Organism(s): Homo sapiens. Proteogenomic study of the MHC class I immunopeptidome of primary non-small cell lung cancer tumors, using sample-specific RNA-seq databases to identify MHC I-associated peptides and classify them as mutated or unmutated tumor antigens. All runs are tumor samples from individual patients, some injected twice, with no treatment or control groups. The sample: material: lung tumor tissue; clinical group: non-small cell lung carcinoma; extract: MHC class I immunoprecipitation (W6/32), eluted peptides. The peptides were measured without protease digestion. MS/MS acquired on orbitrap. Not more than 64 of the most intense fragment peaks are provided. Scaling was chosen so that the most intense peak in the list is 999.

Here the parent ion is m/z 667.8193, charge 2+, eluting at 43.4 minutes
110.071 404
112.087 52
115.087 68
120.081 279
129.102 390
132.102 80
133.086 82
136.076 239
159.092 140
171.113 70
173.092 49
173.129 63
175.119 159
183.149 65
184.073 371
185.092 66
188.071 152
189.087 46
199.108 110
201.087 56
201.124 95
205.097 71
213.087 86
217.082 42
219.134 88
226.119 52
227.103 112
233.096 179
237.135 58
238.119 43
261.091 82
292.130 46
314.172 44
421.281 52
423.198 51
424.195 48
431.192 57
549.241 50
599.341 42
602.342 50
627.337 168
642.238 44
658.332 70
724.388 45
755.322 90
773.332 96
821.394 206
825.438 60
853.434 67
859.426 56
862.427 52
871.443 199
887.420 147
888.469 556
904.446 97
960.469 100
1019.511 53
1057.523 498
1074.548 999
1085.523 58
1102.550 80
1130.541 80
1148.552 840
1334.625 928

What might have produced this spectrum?
MEPRYARPEW
How sure: confident
Next best: none in contention

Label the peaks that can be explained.
1074.55 y8
1334.63 p
1057.52 y8-NH3
136.08 immonium Y
821.39 y6
233.10 a2
887.42 b7-NH3
159.09 immonium W
960.47 y7-NH3
904.45 b7
261.09 b2
1130.54 b9
1102.55 a9
205.10 y1
658.33 y5
431.19 y3
112.09 immonium R-NH3

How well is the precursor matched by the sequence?
theoretical_mz=667.8191; error=+0.2 ppm.